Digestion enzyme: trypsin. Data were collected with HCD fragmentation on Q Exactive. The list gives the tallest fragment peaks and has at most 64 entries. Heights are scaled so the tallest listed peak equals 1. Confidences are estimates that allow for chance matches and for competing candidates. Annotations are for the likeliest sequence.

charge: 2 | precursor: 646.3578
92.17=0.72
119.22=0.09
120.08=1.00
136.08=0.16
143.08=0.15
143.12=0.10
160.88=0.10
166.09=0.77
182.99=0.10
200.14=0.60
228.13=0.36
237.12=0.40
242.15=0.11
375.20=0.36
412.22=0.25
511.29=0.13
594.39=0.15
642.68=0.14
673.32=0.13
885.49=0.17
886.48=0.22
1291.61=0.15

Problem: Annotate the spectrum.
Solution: [(166.09, "y1 +F"), (237.12, "y2 +A"), (228.13, "b2 +NL"), (375.20, "b3 +F"), (885.49, "b8"), (200.14, "a2"), (143.08, "internal AA"), (242.15, "internal VAA"), (412.22, "internal PSNL"), (511.29, "internal PSNLV"), (120.08, "immonium F")]

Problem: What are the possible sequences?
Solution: NLFPSNLVVAAF
Reliability: very strong
Could also be: n/a

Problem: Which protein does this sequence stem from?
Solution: Neutral amino acid transporter A (Slc1a4, O35874), residues 177 to 188.

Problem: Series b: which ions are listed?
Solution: b2, b3 and b8.